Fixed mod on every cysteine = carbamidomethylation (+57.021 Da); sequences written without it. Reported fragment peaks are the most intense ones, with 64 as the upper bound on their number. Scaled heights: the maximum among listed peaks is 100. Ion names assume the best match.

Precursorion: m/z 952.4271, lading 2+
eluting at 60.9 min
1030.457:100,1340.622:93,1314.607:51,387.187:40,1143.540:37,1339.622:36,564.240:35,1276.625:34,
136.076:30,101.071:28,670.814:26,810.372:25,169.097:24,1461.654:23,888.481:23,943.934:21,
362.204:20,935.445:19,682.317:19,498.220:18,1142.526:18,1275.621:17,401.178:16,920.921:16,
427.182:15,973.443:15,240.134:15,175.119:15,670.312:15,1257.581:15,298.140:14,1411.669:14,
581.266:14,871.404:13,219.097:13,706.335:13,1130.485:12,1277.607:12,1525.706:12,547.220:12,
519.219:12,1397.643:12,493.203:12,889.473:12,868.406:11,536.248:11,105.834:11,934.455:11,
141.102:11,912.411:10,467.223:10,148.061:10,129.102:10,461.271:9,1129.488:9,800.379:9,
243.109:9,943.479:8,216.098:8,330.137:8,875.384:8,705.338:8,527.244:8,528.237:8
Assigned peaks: y(3) = 362.204, y(4) = 461.271, y(6) = 705.338, y(7) = 868.406, y(9) = 1129.488, y(11) = 1339.622, y(11)++ = 670.312, b(4) = 493.203, b(5) = 564.240, y(1)-H2O = 129.102, y(11)-CH4SO = 1275.621, b(5)-NH3 = 547.220, b(8)-NH3 = 871.404, a(5) = 536.248, Imm-Q = 101.071, Imm-Y = 136.076, y(11)++ iso1 = 670.814, y(9) iso1 = 1130.485, y(11)-CH4SO iso1 = 1276.625, y(11) iso1 = 1340.622
What it could be: {"YSQNAPLNM(ox)YDEVNTK via the M+1 peak": "85%"}
PTMs: oxidation on M9; Elemental formula: C81H123N21O30S; Calculated monoisotopic mass: 1901.8465 Da; Intensity explained: 36%; Observed mass: 1902.840 Da (M+1 peak); Stretches of unproven order: Y1-N4, P6-L7, N8-M9, D11-E12, N14-K16

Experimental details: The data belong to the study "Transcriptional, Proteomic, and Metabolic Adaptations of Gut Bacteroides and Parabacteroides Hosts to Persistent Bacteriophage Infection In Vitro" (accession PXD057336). The study asks how gut Bacteroides and Parabacteroides hosts adapt to persistent phage infection (crAss-like and other phages), allowing phage and host to coexist. Four phage-host pairs were serially co-cultured with phage, or without phage as controls, for 5 days in FAB medium, with 4 biological replicates each. Cell pellets and culture supernatants were collected at mid-log phase on day 5 for proteomics. Cleavage enzyme: trypsin. MS2 spectra: HCD, acquired on Orbitrap Exploris 480.